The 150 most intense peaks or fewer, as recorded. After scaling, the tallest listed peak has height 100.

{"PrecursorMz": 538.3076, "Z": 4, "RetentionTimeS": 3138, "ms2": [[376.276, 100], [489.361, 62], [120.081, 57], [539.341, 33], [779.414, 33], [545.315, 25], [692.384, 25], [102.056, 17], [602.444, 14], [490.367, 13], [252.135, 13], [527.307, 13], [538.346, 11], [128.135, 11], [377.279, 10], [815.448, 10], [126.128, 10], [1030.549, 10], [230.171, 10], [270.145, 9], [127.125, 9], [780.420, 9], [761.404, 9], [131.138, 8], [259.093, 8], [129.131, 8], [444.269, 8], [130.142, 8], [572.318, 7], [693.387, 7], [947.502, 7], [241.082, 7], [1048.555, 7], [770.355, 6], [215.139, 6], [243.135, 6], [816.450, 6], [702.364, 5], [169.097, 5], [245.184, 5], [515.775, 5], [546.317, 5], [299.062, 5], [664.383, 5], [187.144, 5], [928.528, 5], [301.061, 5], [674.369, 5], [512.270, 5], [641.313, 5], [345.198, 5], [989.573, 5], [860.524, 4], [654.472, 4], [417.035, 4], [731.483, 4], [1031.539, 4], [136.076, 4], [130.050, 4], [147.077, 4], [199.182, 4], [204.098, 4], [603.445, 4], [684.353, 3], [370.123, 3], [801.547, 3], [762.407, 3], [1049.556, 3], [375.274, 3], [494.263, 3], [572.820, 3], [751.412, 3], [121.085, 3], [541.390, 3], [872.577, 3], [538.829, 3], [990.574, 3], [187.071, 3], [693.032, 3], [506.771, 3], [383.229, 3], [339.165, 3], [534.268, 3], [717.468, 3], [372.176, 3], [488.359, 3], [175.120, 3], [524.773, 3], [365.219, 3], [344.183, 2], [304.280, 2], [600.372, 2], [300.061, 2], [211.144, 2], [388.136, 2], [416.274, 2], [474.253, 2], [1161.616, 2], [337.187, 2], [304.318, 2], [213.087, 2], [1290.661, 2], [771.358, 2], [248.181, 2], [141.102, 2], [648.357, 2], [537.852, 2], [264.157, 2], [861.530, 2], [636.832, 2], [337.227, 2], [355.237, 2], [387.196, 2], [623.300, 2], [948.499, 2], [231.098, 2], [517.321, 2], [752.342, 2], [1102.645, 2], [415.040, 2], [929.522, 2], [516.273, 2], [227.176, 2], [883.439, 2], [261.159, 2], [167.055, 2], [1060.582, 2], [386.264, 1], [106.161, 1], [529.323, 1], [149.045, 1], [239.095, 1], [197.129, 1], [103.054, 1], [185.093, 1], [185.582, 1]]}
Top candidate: [TMT6plex]-DVTFSPATIEEELIK[TMT6plex] (prob. 0.99)
Mods: a TMT 6/10/11-plex tag on the N-terminus and a TMT 6/10/11-plex tag on K15
Monoisotopic mass: 2149.1924 Da
Precursor mass error: +4.1 ppm
Bonds covered: 13 of 14
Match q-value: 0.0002
Measured neutral mass: 2149.201 Da
Ion assignments: 376.28 (y1), 489.36 (y2), 120.08 (imm. F), 779.41 (b5), 545.32 (b3), 692.38 (b4), 102.06 (imm. E), 602.44 (y3), 490.37 (y2 isotope), 252.14 (internal PAT-H2O), 527.31 (b3-H2O), 128.14 (tag reporter), 377.28 (y1 isotope), 126.13 (tag reporter), 1030.55 (b8-H2O), 230.17 (cleaved tag), 270.15 (internal PAT), 127.13 (tag reporter), 780.42 (b5 isotope), 761.40 (b5-H2O), 131.14 (tag reporter), 259.09 (internal EE), 129.13 (tag reporter), 444.27 (b2), 130.14 (tag reporter), 693.39 (b4 isotope), 947.50 (b7), 241.08 (internal EE-H2O), 1048.56 (b8), 215.14 (internal TI), 243.14 (internal IE), 169.10 (internal PA), 245.18 (y2++), 546.32 (b3 isotope), 664.38 (a4), 187.14 (internal TI-CO), 674.37 (b4-H2O), 512.27 (internal PATIE), 641.31 (internal PATIEE), 345.20 (b1), 989.57 (y6), 860.52 (y5), 731.48 (y4), 199.18 (internal LI-CO), 603.45 (y3 isotope), 370.12 (internal EEE-H2O), 762.41 (b5-H2O isotope), 1049.56 (b8 isotope), 121.09 (imm. F isotope), 990.57 (y6 isotope), 383.23 (internal PATI), 372.18 (internal IEE), 344.18 (internal TIE), 388.14 (internal EEE), 416.27 (a2), 1290.66 (b10), 141.10 (internal PA-CO), 861.53 (y5 isotope), 948.50 (b7 isotope), 231.10 (internal EE-CO), 517.32 (a3), 1102.65 (y7), 227.18 (internal LI), 197.13 (internal TI-H2O), 185.09 (internal SP)

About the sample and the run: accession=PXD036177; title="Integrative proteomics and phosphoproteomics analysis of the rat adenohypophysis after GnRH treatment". The sample is from Rattus norvegicus. Sample details: material: adenohypophysis; multiplexed conditions: negative control and GnRH (gonadorelin) treated. Peptides were generated by digestion with trypsin. Fragmentation by HCD; spectra measured on Q Exactive HF.